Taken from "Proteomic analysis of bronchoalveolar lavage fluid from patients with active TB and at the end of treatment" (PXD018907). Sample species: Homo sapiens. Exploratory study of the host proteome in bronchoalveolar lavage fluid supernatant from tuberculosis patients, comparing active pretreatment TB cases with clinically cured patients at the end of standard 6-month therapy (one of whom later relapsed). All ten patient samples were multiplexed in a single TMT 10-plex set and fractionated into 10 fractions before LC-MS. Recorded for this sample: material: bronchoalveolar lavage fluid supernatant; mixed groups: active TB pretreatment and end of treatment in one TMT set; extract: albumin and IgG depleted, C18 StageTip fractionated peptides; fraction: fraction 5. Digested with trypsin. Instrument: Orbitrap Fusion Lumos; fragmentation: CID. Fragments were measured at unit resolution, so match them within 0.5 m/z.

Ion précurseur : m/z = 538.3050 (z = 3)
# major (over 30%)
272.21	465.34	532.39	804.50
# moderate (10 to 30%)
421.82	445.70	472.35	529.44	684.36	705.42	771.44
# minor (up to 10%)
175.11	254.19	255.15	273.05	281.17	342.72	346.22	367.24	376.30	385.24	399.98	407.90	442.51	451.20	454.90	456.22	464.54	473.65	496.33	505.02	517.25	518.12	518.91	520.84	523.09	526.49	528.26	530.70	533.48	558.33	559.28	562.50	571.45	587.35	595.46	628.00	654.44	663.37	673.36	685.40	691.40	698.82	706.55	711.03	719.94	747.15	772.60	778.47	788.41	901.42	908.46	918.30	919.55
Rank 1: (tmt)-SQIFHSPDLAIR, 0.99
Theoretical neutral mass: 1611.8936 Da
Matched intensity: 50%
Bonds covered: 7 of 11
From protein: Plasma protease C1 inhibitor (SERPING1, P05155)
Position in protein: 222-233
Precursor neutral mass: 1611.893 Da
Termini: one end was not made by the enzyme
Fragment annotation:
  175.11 y1
  342.72 y6²⁺
  421.82 b5²⁺
  445.70 y8-H2O²⁺
  454.90 y8²⁺
  465.34 b6²⁺
  472.35 y4
  528.26 y9²⁺
  532.39 precursor-H2O³⁺
  558.33 b3
  559.28 b3 iso1
  562.50 b8-H2O²⁺
  571.45 b8²⁺
  663.37 b10²⁺
  684.36 y6
  685.40 y6 iso1
  705.42 b4
  706.55 b4 iso1
  719.94 b11²⁺
  771.44 y7
  772.60 y7 iso1
  908.46 y8